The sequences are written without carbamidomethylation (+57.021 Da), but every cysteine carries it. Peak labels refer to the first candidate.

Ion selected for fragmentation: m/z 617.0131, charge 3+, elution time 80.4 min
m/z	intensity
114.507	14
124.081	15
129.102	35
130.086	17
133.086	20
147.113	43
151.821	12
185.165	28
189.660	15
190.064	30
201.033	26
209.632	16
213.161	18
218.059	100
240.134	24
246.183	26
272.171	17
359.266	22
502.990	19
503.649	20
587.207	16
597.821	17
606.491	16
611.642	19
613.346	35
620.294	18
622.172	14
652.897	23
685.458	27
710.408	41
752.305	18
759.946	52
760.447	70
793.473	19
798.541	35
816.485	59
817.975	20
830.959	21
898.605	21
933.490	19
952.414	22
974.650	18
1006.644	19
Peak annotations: y1-H2O+ at 129.10, y1-NH3+ at 130.09, y1+ at 147.11, IV-CO internal at 185.17, a2+ at 190.06, IV internal at 213.16, b2+ at 218.06, y2+ at 246.18, y3+ at 359.27, y6+ at 685.46, y13++ at 710.41, b7+ at 752.31, y14++ at 759.95, y14++ isotope at 760.45, y7+ at 798.54, y15++ at 816.49, b9+ at 952.41
Peptide candidates: {"GCIVDANLSVLNLVIVK plus a sodium ion in place of a proton (+21.982 Da), site not determined": "90%"}
Organism: Homo sapiens | Neutral mass: 1848.017 Da

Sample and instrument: Organism(s): Homo sapiens. The sample: material: cell lysate affinity pull-down. Digestion of the proteins employed trypsin. Setup: Q Exactive Plus, HCD.